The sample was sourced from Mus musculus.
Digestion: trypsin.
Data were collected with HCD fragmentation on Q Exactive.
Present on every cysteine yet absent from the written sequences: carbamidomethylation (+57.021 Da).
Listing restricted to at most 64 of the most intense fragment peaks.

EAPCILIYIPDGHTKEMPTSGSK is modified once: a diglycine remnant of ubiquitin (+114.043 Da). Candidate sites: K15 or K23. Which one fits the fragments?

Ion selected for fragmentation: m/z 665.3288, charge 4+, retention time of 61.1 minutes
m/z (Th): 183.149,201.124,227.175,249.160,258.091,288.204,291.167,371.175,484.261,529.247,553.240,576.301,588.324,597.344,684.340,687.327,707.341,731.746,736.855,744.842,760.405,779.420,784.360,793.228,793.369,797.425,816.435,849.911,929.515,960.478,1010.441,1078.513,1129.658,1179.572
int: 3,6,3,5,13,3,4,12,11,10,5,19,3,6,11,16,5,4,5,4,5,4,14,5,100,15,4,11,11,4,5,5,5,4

Modified at K15: EAPCILIYIPDGHTK(+114.04)EMPTSGSK. Ion(s) y(3)+ at 291.167, y(6)+ at 576.301 and y(7)+ at 707.341: match for K15, no match for K23.

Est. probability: 99%
Marked peaks:
227.175: int IL
258.091: int PC
291.167: y(3)+
371.175: int PCI
484.261: int PCIL
529.247: y(14)+++
553.240: b(5)-H2O+
576.301: y(6)+
597.344: int PCILI
684.340: b(6)+
687.327: y(12)++
707.341: y(7)+
744.842: y(13)++
760.405: int PCILIY
779.420: b(7)-H2O+
784.360: y(14)-H2O++
793.369: y(14)++
797.425: b(7)+
849.911: y(15)++
960.478: b(8)+
1078.513: y(9)+
1179.572: y(10)+